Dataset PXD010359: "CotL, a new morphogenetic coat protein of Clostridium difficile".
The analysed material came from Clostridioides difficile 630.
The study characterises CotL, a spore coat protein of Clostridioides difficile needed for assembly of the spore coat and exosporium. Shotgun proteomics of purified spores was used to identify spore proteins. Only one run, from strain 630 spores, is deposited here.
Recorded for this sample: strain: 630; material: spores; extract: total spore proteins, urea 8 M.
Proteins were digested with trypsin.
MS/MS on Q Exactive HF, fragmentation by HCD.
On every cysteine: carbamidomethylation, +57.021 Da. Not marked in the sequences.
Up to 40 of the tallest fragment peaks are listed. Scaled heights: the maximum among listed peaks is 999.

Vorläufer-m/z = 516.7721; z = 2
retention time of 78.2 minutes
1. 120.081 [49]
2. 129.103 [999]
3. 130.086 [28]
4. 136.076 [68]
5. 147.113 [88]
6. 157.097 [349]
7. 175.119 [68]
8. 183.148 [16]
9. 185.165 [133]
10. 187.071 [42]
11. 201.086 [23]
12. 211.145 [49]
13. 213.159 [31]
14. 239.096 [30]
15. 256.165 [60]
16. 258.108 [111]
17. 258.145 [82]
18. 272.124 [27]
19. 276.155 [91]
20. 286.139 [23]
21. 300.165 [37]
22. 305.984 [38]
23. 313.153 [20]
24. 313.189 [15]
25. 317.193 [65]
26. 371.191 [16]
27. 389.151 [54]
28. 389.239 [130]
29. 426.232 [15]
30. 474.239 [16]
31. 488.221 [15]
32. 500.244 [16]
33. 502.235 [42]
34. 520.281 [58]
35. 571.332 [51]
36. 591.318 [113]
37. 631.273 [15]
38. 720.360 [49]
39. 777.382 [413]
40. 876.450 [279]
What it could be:
- [Carbamyl]-IVGEAMLEK - 85%
- none of these - 15%
Modified residues: carbamylation on the N-terminus
Elemental formula: C44H77N11O15S
Precursor error: -2.4 ppm
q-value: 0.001
Protein match: (R)-2-hydroxy-4-methylpentanoate CoA-transferase (hadA, Q5U921)
Precursor neutral mass: 1031.530 Da
Order not fixed by the main ion series: none
Explained peaks:
a1: 129.103
y1-NH3: 130.086
y1: 147.113
b1: 157.097
int(GE): 187.071
int(EA): 201.086
b2: 256.165
int(GEA): 258.108
y2-H2O: 258.145
y2: 276.155
int(VGE): 286.139
b3: 313.189
int(GEAM): 389.151
y3: 389.239
y4: 520.281
y5: 591.318
y6: 720.360
y7: 777.382
y8: 876.450